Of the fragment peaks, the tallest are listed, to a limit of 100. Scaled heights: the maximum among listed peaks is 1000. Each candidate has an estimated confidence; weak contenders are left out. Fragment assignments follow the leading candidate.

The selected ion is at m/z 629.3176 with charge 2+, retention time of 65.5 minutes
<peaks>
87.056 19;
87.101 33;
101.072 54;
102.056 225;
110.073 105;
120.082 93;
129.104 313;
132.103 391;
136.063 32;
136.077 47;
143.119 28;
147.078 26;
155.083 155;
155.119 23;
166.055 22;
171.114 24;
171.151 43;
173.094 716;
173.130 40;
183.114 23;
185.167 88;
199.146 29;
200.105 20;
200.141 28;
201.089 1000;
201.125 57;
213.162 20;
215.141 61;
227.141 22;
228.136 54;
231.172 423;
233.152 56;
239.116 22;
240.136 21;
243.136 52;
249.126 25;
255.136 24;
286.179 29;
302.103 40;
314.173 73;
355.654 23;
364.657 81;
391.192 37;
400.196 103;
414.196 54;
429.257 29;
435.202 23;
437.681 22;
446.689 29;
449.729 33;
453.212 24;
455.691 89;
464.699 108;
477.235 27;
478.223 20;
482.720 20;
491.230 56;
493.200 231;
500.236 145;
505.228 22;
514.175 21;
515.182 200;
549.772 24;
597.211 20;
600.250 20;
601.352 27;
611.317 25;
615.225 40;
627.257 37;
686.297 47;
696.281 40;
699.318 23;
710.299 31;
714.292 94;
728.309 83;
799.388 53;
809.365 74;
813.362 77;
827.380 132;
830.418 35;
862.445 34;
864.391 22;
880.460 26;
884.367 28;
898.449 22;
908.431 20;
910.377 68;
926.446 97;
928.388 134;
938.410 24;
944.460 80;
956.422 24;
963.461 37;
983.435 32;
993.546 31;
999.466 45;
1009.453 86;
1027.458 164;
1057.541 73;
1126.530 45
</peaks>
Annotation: y1 = 132.103; y2 = 231.172; y7 = 830.418; y8 = 944.460; y9 = 1057.541; b2 = 201.089; b3 = 314.173; b8 = 928.388; b8 2+ = 464.699; b9 = 1027.458; b10 = 1126.530; y2-H2O = 213.162; y8-CH4SO = 880.460; y8-H2O = 926.446; y9-CH4SO = 993.546; b8-CH4SO = 864.391; b8-H2O = 910.377; b8-H2O 2+ = 455.691; b9-CH4SO = 963.461; b9-H2O = 1009.453; b9-H2O 2+ = 505.228; a2 = 173.094; a3 = 286.179; a9 = 999.466; internal VV-CO = 171.151; internal TV-CO = 173.130; internal TV-H2O = 183.114; internal VV = 199.146; internal LN-CO = 200.141; internal TV = 201.125; internal EL-CO = 215.141; internal LN = 228.136; internal HT = 239.116; internal EL = 243.136; internal DHTV = 453.212; internal NM(+15.99)DH = 514.175; imm N = 87.056; imm E = 102.056; imm H = 110.073
Sequence: AELNM(+15.99)DHTVVL (0.99)
Explained intensity: 58%
Bonds covered: 6 of 10
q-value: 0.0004
Order not shown by the fragments: A1-E2, M5-T8

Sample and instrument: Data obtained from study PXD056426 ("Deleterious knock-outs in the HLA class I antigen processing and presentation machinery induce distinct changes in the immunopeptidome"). Sample: Homo sapiens. Recorded for this sample: strain: HAP1; material: cultured cells; extract: HLA class I immunopeptides (W6/32 immunoprecipitation). Peptides analyzed as is, no protease digest. Instrument = Q Exactive HF; fragmentation = HCD.